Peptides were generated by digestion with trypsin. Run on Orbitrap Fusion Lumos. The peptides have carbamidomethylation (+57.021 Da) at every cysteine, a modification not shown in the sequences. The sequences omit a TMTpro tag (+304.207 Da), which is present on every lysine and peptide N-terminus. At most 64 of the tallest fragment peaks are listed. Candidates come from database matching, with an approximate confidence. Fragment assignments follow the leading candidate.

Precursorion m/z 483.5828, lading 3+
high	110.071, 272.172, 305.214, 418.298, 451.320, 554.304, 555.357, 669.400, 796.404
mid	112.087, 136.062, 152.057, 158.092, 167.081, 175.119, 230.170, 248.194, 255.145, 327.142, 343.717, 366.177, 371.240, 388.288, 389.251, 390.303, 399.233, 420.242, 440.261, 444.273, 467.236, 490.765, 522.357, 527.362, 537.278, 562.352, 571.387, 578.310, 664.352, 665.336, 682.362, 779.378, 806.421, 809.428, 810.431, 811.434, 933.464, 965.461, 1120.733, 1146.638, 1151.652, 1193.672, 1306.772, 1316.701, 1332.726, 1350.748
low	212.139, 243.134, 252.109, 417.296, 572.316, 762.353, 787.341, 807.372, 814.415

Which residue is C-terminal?
Arginine, symbol R.

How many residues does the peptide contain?
Peptide length = 9 residues.

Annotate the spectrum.
175.119 is y_1+, 272.172 is y_2+, 371.240 is y_3+, 418.298 is b_1+, 555.357 is b_2+, 669.400 is b_3+, 399.233 is b_4++, 158.092 is y_1-NH3+, 255.145 is y_2-NH3+, 440.261 is y_4-H3PO4+, 554.304 is y_5-H3PO4+, 682.362 is y_6-H3PO4+, 796.404 is y_7-H3PO4+, 933.464 is y_8-H3PO4+, 467.236 is y_8-H3PO4++, 490.765 is b_6-H3PO4++, 390.303 is a_1+, 527.362 is a_2+, 252.109 is int(HN), 110.071 is Imm-H, 112.087 is Imm-R-NH3, 305.214 is whole tag

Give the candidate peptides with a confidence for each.
LHNQNS[Phospho]VPR (secure, 99%)